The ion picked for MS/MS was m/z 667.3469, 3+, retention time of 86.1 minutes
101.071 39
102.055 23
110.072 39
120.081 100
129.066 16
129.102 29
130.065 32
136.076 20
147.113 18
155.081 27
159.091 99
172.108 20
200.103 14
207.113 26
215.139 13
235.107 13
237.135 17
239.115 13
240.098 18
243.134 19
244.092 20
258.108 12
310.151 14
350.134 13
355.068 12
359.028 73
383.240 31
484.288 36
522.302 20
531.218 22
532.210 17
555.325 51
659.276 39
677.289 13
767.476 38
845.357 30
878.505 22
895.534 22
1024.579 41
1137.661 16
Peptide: QASFDQWLEQVLATHVK
P(correct): 99%
Mods: none | Elemental formula: C91H138N24O27 | Theoretical neutral mass: 1999.0163 Da | Error: +1.3 ppm | Matched intensity: 81% | Cleavages seen: 10 of 16 | Species: Drosophila melanogaster | Precursor neutral mass: 1999.019 Da | Cleavage: one end was not made by the enzyme
Labelled peaks:
immonium F: 120.081
immonium W: 159.091
y(5): 555.325
y(9): 1024.579
a(1): 101.071
immonium H: 110.072
b(6)-H2O: 659.276
y(7): 767.476
y(4): 484.288
y(3): 383.240
b(7)-H2O: 845.357
y(1)-H2O: 129.102
SF-CO internal: 207.113
immonium E: 102.055
y(8)-NH3: 878.505
y(8): 895.534
b(5)-H2O: 531.218
a(2): 172.108
DQ internal: 244.092
LE internal: 243.134
EQ-H2O internal: 240.098
y(1): 147.113
HV internal: 237.135
y(10): 1137.661
b(2): 200.103
ATH internal: 310.151
SF internal: 235.107
LE-CO internal: 215.139
b(6): 677.289
TH internal: 239.115
SFD internal: 350.134
EQ internal: 258.108

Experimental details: Sampled organism(s): Drosophila melanogaster. Peptides were produced with trypsin as the protease. The measurements used Q Exactive as the mass spectrometer and HCD for fragmentation.